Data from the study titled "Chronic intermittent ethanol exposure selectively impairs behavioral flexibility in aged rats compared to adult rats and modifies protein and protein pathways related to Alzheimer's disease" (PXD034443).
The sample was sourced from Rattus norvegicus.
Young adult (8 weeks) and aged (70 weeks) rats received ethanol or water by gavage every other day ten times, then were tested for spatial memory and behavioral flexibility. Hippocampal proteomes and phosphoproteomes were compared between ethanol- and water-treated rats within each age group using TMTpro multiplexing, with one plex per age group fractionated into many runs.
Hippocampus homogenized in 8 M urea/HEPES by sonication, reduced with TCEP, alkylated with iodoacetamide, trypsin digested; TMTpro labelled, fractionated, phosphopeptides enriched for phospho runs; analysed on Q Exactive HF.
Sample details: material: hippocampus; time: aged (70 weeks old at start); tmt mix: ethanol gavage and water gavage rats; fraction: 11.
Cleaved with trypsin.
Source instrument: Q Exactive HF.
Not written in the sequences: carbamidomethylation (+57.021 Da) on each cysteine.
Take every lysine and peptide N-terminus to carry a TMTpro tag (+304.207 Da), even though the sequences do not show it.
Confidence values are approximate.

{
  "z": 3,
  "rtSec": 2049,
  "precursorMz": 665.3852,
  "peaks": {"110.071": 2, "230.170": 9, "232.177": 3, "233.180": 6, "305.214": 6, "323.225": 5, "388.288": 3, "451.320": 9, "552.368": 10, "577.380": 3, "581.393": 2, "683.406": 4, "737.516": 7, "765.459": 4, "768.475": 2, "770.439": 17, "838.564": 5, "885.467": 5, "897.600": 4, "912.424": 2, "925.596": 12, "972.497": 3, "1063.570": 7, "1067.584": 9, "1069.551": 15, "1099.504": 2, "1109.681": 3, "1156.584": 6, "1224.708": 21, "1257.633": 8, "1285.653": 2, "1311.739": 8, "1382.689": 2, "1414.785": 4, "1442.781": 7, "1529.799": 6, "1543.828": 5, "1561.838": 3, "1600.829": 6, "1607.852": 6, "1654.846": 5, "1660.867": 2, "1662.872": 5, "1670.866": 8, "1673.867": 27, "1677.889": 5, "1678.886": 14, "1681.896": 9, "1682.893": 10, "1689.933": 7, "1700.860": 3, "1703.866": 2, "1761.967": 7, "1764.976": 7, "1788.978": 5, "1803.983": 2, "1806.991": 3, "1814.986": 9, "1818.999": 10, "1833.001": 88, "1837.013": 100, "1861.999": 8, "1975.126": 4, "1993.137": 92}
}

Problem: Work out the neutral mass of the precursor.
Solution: The neutral mass is 1993.134 Da, from (m/z − 1.00728) × 3.

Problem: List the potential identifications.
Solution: KTSPSDSMTK - confident, 99%

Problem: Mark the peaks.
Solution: whole tag at 305.214 | y1 at 451.320 | y2 at 552.368 | y3 at 683.406 | b1 at 737.516 | y4 at 770.439 | b2 at 838.564 | y5 at 885.467 | a3 at 897.600 | b3 at 925.596 | y6 at 972.497 | y7 at 1069.551 | b5 at 1109.681 | y8 at 1156.584 | b6 at 1224.708 | y9 at 1257.633 | b7 at 1311.739 | a8 at 1414.785 | b8 at 1442.781 | b9 at 1543.828

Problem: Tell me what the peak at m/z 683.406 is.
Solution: m/z 683.406: y3, the last 3 residues (MTK), charge 1+.